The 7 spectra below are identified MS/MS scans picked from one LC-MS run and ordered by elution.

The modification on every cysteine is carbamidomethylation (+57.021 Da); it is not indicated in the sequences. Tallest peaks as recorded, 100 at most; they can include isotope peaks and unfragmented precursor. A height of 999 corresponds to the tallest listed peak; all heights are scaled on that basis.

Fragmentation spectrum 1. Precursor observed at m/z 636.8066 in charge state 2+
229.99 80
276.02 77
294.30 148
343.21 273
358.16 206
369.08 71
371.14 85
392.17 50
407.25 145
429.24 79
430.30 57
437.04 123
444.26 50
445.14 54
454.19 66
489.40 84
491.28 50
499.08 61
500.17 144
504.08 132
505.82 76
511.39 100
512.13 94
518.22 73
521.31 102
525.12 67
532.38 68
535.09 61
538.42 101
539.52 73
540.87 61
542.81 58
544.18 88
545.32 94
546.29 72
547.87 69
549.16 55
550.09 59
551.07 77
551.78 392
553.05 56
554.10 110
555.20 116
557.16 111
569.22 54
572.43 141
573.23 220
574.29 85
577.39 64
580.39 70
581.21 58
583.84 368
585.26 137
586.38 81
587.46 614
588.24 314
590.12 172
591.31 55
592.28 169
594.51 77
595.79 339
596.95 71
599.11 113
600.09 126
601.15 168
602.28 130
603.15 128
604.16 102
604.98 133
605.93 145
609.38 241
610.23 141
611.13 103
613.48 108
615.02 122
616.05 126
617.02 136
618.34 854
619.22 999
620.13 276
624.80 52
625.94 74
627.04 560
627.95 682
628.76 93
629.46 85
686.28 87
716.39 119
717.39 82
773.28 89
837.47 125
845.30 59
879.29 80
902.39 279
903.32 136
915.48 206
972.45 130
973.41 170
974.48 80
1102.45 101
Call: AVEAGEESAAGPGK
Reliability: 99%
Share of listed intensity explained: 29%
Peak assignments:
358.16: y4
429.24: y5
500.17: y6
587.46: y7
294.30: y7^2
716.39: y8
845.30: y9
902.39: y10
973.41: y11
1102.45: y12
551.78: y12^2
371.14: b4
557.16: b6
686.28: b7
773.28: b8
915.48: b10
972.45: b11
569.22: y7-H2O
343.21: a4
627.95: precursor-H2O^2
903.32: y10 isotope
974.48: y11 isotope

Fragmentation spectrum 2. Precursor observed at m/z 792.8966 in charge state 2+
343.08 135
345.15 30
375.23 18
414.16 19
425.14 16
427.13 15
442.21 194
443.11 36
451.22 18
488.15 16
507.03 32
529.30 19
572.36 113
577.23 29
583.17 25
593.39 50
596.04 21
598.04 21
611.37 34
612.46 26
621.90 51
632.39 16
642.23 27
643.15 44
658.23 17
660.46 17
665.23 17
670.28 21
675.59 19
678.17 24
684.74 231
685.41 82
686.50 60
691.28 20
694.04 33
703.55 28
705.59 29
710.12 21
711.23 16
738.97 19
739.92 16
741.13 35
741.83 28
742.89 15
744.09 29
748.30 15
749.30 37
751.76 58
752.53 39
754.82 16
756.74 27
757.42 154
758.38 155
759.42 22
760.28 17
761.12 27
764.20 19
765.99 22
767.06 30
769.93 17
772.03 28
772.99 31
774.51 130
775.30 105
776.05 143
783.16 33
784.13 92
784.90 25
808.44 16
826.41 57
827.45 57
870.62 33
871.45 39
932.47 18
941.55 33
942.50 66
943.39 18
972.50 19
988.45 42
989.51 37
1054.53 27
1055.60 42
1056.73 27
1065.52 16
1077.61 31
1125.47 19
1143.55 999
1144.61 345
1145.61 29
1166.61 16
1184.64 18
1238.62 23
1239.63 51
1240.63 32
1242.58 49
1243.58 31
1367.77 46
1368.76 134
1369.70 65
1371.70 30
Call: NVEVPGGGTNAEELAK
Reliability: 99%
Share of listed intensity explained: 43%
Peak assignments:
774.51: y7
1143.55: y12
1242.58: y13
1371.70: y14
343.08: b3
442.21: b4
1367.77: b14
757.42: y7-NH3
572.36: y12^2 or y5-NH3
784.13: precursor-H2O^2
443.11: b4 isotope
1144.61: y12 isotope
1243.58: y13 isotope

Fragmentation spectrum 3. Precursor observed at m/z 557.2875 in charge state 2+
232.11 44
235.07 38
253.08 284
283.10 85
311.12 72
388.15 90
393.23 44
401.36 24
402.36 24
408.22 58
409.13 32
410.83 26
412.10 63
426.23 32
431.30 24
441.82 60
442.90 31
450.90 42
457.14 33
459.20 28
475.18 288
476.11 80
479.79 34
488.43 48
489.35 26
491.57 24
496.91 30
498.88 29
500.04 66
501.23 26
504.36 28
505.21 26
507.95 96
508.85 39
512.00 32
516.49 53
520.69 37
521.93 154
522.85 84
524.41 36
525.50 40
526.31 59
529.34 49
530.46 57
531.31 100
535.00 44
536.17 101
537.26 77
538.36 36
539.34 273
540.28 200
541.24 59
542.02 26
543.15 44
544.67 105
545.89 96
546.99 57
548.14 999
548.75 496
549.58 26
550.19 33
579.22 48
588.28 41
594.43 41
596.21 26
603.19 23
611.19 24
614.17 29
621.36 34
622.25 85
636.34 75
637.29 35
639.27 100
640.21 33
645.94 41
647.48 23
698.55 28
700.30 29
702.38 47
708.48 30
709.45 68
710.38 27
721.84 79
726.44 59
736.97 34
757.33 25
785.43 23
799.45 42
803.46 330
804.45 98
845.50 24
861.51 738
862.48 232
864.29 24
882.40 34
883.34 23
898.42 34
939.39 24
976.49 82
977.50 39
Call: FYTNISGVGR
Reliability: 99%
Share of listed intensity explained: 33%
Peak assignments:
232.11: y2
388.15: y4
475.18: y5
588.28: y6
702.38: y7
803.46: y8
311.12: b2
412.10: b3
526.31: b4
639.27: b5
726.44: b6
882.40: b8
939.39: b9
785.43: y8-H2O
622.25: b5-NH3
283.10: a2
548.14: precursor-H2O^2
476.11: y5 isotope
640.21: b5 isotope
804.45: y8 isotope
883.34: b8 isotope

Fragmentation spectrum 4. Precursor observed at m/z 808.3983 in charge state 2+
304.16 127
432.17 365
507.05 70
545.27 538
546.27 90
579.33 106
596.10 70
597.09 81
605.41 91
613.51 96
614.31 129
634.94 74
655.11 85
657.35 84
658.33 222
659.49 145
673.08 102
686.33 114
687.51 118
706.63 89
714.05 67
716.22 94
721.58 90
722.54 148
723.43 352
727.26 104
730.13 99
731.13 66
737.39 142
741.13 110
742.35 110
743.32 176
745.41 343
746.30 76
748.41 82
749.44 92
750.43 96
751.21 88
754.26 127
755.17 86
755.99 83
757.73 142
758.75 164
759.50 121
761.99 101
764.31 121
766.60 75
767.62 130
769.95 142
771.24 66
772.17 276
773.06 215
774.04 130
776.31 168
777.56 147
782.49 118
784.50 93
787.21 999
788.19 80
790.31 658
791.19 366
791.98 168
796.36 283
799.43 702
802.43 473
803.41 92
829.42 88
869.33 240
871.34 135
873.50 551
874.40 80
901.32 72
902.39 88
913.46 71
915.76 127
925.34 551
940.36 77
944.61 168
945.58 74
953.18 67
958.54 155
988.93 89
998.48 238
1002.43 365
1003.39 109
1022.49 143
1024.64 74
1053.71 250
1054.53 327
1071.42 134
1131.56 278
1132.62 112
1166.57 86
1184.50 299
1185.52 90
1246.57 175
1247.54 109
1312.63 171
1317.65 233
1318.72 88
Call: VAQADEEAGSLLQER
Reliability: 99%
Share of listed intensity explained: 42%
Peak assignments:
304.16: y2
432.17: y3
545.27: y4
658.33: y5
745.41: y6
802.43: y7
873.50: y8
1002.43: y9
1131.56: y10
1246.57: y11
1317.65: y12
723.43: y13^2
614.31: b6
743.32: b7
871.34: b9
958.54: b10
1071.42: b11
1184.50: b12
1312.63: b13
796.36: b8-H2O
940.36: b10-H2O
1166.57: b12-H2O
799.43: precursor-H2O^2
546.27: y4 isotope
746.30: y6 isotope
803.41: y7 isotope
874.40: y8 isotope
1003.39: y9 isotope
1132.62: y10 isotope
1185.52: b12 isotope
1247.54: y11 isotope
1318.72: y12 isotope

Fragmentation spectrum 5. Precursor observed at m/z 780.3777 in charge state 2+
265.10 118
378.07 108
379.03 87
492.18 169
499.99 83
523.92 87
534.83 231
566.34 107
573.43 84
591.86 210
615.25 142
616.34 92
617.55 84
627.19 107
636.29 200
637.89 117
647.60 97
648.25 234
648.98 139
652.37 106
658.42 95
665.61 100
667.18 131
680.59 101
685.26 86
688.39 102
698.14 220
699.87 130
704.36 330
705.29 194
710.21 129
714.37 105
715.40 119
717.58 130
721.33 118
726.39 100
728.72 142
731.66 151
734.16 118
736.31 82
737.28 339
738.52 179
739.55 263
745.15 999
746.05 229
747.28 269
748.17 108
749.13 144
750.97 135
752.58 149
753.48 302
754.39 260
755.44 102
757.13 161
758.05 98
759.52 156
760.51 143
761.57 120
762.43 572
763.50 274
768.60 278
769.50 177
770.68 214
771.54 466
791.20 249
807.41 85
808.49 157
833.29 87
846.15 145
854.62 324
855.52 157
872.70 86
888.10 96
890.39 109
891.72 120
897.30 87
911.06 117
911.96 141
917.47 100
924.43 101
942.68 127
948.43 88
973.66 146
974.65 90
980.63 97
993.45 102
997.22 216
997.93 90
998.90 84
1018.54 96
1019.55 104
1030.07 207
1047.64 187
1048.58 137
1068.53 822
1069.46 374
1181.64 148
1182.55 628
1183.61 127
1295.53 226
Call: TYINPYATFADAGR
Reliability: 90%
Share of listed intensity explained: 22%
Peak assignments:
636.29: y6
737.28: y7
808.49: y8
1068.53: y10
1182.55: y11
1295.53: y12
265.10: b2
378.07: b3
492.18: b4
924.43: b8
771.54: precursor-H2O^2
1069.46: y10 isotope
1183.61: y11 isotope

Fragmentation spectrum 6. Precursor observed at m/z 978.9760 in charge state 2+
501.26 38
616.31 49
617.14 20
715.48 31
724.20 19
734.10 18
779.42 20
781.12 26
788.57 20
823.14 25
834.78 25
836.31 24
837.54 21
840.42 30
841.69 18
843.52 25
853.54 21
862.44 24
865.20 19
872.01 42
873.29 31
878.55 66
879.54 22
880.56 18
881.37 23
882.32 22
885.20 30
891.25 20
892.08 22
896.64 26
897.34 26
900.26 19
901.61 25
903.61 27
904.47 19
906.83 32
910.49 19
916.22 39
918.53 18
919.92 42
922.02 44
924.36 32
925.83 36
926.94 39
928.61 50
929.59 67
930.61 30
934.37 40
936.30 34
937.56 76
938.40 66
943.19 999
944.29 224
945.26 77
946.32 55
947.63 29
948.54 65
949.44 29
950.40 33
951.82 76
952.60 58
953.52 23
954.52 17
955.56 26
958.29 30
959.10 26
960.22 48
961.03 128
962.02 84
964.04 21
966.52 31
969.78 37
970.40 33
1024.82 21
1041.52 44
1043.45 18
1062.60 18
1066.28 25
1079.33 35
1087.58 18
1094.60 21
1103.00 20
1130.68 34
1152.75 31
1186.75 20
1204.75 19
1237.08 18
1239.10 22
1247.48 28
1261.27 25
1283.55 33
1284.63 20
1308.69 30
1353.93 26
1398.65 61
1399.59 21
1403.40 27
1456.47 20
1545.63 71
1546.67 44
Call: TPNVFDNQYYVDLVNR
Reliability: 90%
Share of listed intensity explained: 12%
Peak assignments:
501.26: y4
616.31: y5
715.48: y6
878.55: y7
1041.52: y8
1283.55: y10
1398.65: y11
1545.63: y12
617.14: y5 isotope
879.54: y7 isotope
1284.63: y10 isotope
1399.59: y11 isotope
1546.67: y12 isotope

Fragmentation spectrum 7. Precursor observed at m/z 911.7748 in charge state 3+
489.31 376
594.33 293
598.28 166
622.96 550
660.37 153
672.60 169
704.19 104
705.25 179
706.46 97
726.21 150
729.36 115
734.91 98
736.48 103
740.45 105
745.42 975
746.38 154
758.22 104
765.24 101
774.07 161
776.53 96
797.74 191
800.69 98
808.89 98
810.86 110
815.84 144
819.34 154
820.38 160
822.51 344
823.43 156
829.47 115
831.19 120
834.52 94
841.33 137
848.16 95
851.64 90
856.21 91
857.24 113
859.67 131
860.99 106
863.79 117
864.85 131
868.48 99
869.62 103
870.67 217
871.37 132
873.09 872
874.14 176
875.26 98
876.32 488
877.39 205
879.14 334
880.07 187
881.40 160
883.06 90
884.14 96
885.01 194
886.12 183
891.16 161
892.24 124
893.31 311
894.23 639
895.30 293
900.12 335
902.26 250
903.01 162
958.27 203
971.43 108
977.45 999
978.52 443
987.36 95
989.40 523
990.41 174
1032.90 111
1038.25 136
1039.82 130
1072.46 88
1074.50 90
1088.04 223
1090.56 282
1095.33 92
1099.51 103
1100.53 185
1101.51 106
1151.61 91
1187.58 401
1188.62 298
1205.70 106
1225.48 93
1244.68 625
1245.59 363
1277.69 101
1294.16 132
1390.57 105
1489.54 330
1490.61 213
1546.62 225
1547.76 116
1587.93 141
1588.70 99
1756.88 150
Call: MALDDLCGLTGENVGPLPGYVEDAVK
Reliability: 99%
Share of listed intensity explained: 54%
Peak assignments:
660.37: y6
823.43: y7
977.45: y9
489.31: y9^2
1090.56: y10
1187.58: y11
594.33: y11^2
622.96: y12^2
672.60: y13^2
729.36: y14^2
873.09: y17^2
958.27: y19^2
1038.25: y20^2
819.34: b7
876.32: b8
989.40: b9
1390.57: b13
1489.54: b14
745.42: b14^2
1546.62: b15
774.07: b15^2
1756.88: b17
879.14: b17^2
1151.61: b22^2
1294.16: b25^2
971.43: b9-H2O
736.48: b14-H2O^2
822.51: y16^2 or b16^2
1072.46: b10-H2O or y10-H2O
1244.68: y12 or b24^2
877.39: b8 isotope
978.52: y9 isotope
990.41: b9 isotope
1188.62: y11 isotope
1490.61: b14 isotope
1547.76: b15 isotope

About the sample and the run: For digestion, trypsin was used. The technique used to fragment the peptides was CID. Expect fragment mass errors of up to 0.5 m/z.